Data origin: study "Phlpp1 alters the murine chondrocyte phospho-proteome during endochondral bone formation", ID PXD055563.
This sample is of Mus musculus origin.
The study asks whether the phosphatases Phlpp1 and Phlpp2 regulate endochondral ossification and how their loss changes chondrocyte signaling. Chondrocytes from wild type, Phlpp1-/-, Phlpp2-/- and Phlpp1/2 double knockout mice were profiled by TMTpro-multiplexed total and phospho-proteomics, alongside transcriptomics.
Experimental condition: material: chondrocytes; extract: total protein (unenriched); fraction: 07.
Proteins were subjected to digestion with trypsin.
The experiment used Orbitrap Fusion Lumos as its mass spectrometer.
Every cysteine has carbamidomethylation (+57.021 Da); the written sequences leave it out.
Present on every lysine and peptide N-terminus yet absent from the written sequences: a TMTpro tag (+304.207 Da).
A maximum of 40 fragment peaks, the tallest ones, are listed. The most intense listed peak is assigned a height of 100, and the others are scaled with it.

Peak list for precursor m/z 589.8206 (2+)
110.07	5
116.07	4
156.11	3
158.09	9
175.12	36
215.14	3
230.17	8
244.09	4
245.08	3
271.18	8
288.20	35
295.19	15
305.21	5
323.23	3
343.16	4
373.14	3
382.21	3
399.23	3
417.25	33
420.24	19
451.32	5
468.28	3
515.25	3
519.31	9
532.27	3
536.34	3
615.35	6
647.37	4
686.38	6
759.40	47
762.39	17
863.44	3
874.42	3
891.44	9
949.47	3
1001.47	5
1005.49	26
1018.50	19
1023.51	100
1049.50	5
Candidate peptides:
- DVQDELR, 0.99
Molecular formula: C43[13C]7H84N12[15N]2O18
Theoretical neutral mass: 1177.6264 Da
Intensity explained: 53%
Backbone bonds with an ion: 6 of 6
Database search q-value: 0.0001
Organism: Mus musculus
Observed mass: 1177.627 Da
Order not fixed by the main ion series: none
Fragment assignments:
110.07	5 [n/a]
116.07	4 [n/a]
156.11	3 [n/a]
158.09	9 [y_1-NH3]
175.12	36 [y_1]
215.14	3 [n/a]
230.17	8 [n/a]
244.09	4 [int. QD]
245.08	3 [int. DE]
271.18	8 [y_2-NH3]
288.20	35 [y_2]
295.19	15 [n/a]
305.21	5 [intact tag]
323.23	3 [n/a]
343.16	4 [int. VQD]
373.14	3 [int. QDE]
382.21	3 [n/a]
399.23	3 [y_3-H2O]
417.25	33 [y_3]
420.24	19 [b_1]
451.32	5 [n/a]
468.28	3 [n/a]
515.25	3 [y_4-NH3]
519.31	9 [b_2]
532.27	3 [y_4]
536.34	3 [n/a]
615.35	6 [n/a]
647.37	4 [b_3]
686.38	6 [n/a]
759.40	47 [y_6]
762.39	17 [b_4]
863.44	3 [a_5]
874.42	3 [n/a]
891.44	9 [b_5]
949.47	3 [n/a]
1001.47	5 [n/a]
1005.49	26 [n/a]
1018.50	19 [n/a]
1023.51	100 [n/a]
1049.50	5 [n/a]